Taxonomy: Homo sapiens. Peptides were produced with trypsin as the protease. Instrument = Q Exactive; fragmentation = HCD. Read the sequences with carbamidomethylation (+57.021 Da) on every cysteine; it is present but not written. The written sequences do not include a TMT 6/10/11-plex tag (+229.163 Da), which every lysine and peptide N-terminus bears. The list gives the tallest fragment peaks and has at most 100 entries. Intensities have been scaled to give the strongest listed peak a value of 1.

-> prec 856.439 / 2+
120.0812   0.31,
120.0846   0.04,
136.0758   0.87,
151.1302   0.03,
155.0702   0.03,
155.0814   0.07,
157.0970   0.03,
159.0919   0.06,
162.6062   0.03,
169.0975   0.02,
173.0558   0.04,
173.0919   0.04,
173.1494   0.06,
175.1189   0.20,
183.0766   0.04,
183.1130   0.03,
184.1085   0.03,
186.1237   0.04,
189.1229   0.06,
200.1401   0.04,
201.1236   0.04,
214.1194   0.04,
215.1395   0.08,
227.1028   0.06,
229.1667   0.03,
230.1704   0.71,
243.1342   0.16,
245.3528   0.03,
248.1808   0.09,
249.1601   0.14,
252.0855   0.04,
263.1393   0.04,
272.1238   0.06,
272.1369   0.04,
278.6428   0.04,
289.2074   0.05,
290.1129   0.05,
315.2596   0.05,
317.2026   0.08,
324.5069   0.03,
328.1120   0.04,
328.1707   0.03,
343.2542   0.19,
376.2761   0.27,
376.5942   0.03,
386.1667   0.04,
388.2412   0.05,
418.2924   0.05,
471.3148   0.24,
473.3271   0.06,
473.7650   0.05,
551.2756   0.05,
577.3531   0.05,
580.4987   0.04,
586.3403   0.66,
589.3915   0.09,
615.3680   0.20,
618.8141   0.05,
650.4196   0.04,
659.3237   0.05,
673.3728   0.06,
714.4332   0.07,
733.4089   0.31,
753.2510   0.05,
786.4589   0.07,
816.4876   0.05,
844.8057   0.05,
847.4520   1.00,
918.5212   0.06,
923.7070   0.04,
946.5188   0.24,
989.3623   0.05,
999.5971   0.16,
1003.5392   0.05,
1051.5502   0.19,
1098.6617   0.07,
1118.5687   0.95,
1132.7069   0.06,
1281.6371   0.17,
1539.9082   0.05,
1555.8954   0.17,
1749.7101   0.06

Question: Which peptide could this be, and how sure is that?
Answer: LQDFNVGDYIEAV
Confidence: confident

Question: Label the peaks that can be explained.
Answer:
imm F: 120.0812
imm Y: 136.0758
int(VG): 157.0970
int(GD): 173.0558
int(NV-CO): 186.1237
y2: 189.1229
int(NV): 214.1194
int(IE-CO): 215.1395
cleaved tag: 230.1704
int(IE): 243.1342
int(VGD): 272.1238
a1: 315.2596
b1: 343.2542
int(NVGD): 386.1667
b2: 471.3148
b3: 586.3403
b4: 733.4089
b5: 847.4520
a6: 918.5212
b6: 946.5188
b7: 1003.5392
b8: 1118.5687
b9: 1281.6371

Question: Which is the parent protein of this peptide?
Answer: Glycogen phosphorylase, brain form (PYGB, P11216), residues 255 to 267.

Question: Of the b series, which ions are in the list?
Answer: b1, b2, b3, b4, b5, b6, b7, b8 and b9.